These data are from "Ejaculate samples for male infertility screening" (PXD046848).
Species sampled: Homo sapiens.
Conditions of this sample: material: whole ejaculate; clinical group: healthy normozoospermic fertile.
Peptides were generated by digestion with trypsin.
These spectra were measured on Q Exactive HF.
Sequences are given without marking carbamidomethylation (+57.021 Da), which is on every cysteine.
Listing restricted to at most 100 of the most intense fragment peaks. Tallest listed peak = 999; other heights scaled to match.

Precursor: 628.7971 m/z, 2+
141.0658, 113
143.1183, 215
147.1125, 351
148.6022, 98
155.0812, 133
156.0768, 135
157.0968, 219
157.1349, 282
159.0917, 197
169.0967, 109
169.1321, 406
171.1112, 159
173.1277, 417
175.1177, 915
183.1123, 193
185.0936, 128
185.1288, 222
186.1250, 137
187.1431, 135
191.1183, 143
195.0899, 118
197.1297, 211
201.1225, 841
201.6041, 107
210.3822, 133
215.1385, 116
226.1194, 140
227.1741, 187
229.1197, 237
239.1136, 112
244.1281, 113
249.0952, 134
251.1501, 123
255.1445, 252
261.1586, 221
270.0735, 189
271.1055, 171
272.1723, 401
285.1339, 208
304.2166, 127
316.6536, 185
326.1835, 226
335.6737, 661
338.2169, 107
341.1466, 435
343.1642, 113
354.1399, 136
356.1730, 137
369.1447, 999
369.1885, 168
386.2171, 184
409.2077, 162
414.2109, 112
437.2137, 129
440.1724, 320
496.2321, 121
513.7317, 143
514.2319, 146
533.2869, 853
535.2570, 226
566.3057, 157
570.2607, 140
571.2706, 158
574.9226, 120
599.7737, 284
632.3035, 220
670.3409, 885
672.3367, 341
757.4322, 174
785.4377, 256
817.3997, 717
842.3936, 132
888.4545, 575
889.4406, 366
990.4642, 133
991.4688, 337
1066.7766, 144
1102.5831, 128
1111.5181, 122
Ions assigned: y1 175.1177, y2 272.1723, y3 386.2171, y4 533.2869, y5 670.3409, y5^2 335.6737, y6 817.3997, y6^2 409.2077, y7 888.4545, b3 270.0735, b4 369.1447, b5 440.1724, y2-NH3 255.1445, y3-NH3 369.1885, b7-NH3^2 354.1399, a4 341.1466, int AFH 356.1730, int HFNP 496.2321
Top candidate: GN[Ammonia-loss]DVAFHFNPR
Confidence: likely, 70%
Other possibilities: anything else (unlikely, 30%)
Neutral mass: 1255.580 Da